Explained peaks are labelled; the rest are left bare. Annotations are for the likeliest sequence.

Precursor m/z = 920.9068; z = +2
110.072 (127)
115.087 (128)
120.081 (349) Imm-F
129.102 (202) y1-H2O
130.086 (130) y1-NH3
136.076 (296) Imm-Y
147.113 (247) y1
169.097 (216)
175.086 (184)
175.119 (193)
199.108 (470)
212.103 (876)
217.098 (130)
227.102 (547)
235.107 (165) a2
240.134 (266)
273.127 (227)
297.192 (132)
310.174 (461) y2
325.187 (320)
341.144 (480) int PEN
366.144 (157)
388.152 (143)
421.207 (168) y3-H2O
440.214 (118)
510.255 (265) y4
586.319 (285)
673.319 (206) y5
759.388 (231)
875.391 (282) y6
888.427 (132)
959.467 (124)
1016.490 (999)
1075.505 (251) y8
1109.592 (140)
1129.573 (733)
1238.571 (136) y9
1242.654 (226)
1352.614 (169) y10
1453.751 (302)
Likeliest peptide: FDPENYSIW[Oxidation]YAEYK (90%)
Mods: oxidation on W9
Theoretical neutral mass: 1839.7992 Da
Precursor mass error: -0.1 ppm
Matched intensity: 34%
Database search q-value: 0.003

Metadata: The study's record names Spodoptera frugiperda and Trichoplusia ni. Digestion enzyme: trypsin. The software merged each recognised isotope cluster into one peak at charge 1.